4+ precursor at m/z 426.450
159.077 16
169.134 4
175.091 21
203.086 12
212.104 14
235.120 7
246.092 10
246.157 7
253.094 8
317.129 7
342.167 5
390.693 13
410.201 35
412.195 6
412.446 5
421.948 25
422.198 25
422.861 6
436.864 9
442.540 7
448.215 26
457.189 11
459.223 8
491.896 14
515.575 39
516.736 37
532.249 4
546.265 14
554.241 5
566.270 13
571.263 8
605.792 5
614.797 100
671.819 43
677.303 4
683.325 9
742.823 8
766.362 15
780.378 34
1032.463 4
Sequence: GTAMNPVDHPHGGGE(me)GR
P(correct): 0.55
Alternative assignments: GTAMNPVDHPHGGGEGR(me) (0.35)
Source protein: Large ribosomal subunit protein uL2 (rplB, P60424)
Location: 222-238
Organism: Escherichia coli
Neutral mass: 1701.771 Da
Assigned peaks (best match): 159.077: b2; 175.091: internal AM-CO; 203.086: internal AM; 212.104: b3-H2O; 235.120: internal HP; 246.092: internal MN; 253.094: internal DH; 317.129: internal AMN; 342.167: y7++; 390.693: y8++; 410.201: y12+++; 412.195: y16++++; 412.446: y16++++ isotope; 421.948: parent-H2O++++; 422.198: parent-NH3++++; 448.215: y13+++; 457.189: b5-H2O; 459.223: y9++; 491.896: y14+++; 515.575: y15+++; 516.736: y10++; 546.265: y6; 554.241: b6-H2O; 566.270: y11++; 605.792: y12-H2O++; 614.797: y12++; 671.819: y13++; 683.325: y7; 780.378: y8; 1032.463: y10

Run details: The sample comes from Escherichia coli. Sample conditions: fraction: peptide SEC fraction 11. The proteins underwent trypsin digestion. Fragmentation by HCD; spectra measured on Orbitrap Fusion Lumos.